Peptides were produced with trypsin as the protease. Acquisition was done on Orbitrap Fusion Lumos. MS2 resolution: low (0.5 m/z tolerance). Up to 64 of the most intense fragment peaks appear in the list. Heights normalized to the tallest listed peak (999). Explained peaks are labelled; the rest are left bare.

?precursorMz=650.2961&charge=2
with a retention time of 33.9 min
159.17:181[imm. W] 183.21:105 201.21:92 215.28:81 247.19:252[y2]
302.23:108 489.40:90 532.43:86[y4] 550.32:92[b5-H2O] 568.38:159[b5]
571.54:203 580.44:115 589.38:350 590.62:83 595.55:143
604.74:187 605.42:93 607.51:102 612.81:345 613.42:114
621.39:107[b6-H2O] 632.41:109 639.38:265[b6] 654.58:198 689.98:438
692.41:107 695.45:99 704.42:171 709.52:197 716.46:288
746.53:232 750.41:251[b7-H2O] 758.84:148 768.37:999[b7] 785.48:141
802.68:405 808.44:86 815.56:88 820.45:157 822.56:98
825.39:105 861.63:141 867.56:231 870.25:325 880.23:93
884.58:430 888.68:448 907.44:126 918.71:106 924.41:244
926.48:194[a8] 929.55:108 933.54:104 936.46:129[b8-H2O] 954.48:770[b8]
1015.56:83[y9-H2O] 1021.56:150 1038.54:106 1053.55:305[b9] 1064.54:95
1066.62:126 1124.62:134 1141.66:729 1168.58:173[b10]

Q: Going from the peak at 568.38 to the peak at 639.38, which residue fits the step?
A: The spacing comes out at 71.00. That corresponds to alanine (A), residue mass 71.04.

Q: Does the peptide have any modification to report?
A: Nope.

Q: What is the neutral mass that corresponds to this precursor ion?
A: The neutral mass is 1298.578 Da, from (m/z − 1.00728) × 2.

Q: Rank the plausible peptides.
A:
#1 EHATEAEWVDI, probability 0.99

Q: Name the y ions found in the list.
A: y2 and y4.

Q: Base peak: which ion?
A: Ion b7 is the peak at m/z 768.37: the first 7 residues (EHATEAE), charge 1+.

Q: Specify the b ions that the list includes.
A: b5, b6, b7, b8, b9 and b10.